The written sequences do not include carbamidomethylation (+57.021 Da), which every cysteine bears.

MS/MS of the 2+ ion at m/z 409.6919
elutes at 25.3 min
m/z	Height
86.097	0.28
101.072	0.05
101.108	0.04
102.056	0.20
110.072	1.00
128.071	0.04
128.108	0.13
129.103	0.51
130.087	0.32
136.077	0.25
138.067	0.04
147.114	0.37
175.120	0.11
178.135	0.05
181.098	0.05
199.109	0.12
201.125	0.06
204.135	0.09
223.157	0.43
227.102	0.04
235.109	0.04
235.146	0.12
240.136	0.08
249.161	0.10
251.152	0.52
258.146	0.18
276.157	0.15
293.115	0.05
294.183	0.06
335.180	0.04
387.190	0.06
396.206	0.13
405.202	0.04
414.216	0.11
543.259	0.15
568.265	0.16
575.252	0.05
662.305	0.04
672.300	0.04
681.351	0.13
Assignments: y_1-H2O 129.103, y_1 147.114, y_1-NH3 130.087, immonium E 102.056, a_2 199.109, y_2 204.135, y_5-NH3 575.252, immonium Q 101.072, y_3 335.180, immonium K 101.108, a_1 128.071, b_2 227.102
Candidate: [Delta:H(2)C(2)]-EAQEMGK (80%)
Observed mass: 817.369 Da

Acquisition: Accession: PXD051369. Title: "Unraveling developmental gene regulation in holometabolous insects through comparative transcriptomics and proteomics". The specimen is from Bombyx mori. Developmental time course of the silkworm Bombyx mori covering egg, larval, pupal and adult stages, profiled by paired proteomics and 3' RNA-seq from the same whole-animal samples. Five pooled replicates per timepoint were measured by label-free single-shot proteomics to characterise stage-specific protein dynamics and compare them with transcripts and with Drosophila melanogaster. The sample: material: whole animal; time: egg, freshly laid (white); stage: egg. For digestion, trypsin was used. Mass spectrometer: Orbitrap Exploris 480. Fragmentation method: HCD.